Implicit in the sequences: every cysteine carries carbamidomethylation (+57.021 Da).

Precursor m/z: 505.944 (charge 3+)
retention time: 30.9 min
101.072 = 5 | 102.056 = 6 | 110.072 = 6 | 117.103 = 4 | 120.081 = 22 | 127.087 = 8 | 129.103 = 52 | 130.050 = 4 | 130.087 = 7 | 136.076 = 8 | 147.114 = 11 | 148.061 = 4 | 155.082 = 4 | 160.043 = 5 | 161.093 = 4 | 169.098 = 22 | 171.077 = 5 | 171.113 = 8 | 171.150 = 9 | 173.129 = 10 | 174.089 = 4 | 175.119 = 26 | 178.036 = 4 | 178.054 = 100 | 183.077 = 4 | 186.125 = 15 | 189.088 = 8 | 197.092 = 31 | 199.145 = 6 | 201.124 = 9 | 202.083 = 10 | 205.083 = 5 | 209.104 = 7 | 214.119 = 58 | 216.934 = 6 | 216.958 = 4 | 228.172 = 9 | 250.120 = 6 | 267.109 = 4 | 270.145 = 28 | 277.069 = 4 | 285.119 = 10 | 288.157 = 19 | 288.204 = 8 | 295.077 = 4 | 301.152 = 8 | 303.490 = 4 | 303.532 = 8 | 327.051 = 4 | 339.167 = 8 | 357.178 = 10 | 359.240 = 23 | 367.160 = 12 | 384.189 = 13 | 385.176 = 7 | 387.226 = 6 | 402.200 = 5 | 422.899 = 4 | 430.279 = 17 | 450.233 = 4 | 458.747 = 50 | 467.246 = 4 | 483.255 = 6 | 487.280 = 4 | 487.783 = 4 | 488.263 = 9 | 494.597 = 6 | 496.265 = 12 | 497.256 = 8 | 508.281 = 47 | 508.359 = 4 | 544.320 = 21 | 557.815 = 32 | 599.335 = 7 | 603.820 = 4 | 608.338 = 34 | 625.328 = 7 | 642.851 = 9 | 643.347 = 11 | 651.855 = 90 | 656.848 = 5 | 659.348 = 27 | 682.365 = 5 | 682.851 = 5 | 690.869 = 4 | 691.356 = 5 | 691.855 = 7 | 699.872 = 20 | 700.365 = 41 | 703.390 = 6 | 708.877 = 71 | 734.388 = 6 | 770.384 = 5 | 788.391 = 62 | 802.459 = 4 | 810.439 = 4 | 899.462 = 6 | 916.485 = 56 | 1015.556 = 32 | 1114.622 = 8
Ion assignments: 175.119 = y1 +R; 288.204 = y2 +I; 359.240 = y3 +A; 430.279 = y4 +A; 544.320 = y5 +N; 659.348 = y6 +D; 788.391 = y7 +E; 916.485 = y8 +K; 458.747 = y8++; 1015.556 = y9 +V; 508.281 = y9++; 1114.622 = y10 +V; 557.815 = y10++; 608.338 = y11++ +T; 651.855 = y12++ +S; 708.877 = y13++ +N; 214.119 = b2 +VN; 301.152 = b3 +S; 402.200 = b4 +T; 770.384 = y7-H2O; 899.462 = y8-NH3; 450.233 = y8-NH3++; 599.335 = y11-H2O++; 642.851 = y12-H2O++; 643.347 = y12-NH3++; 699.872 = y13-H2O++; 700.365 = y13-NH3++; 197.092 = b2-NH3; 384.189 = b4-H2O; 385.176 = b4-NH3; 483.255 = b5-H2O; 186.125 = a2; 161.093 = ST-CO internal; 171.077 = ST-H2O internal; 171.150 = VV-CO internal; 173.129 = TV-CO internal; 174.089 = NS-CO internal; 189.088 = ST internal; 199.145 = VV internal; 201.124 = TV internal; 202.083 = NS internal; 228.172 = VK internal; 270.145 = STV-H2O internal; 288.157 = STV internal; 387.226 = STVV internal; 102.056 = imm E
Likeliest peptide: VNSTVVKEDNAAIR
Estimated probability: 99%
Also possible: n/a
Modifications: none | Elemental formula: C63H110N20O23 | Theoretical neutral mass: 1514.8053 Da | Explained intensity: 67% | Cleavages seen: 13 of 13 | Protein match: Large ribosomal subunit protein uL30 (rpmD, A0ABT6T9A9) | Residues the ladder does not order: none

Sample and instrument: Sample origin: Cohnella sp. enzyme=trypsin. Mass spectrometer Q Exactive HF, fragmentation HCD.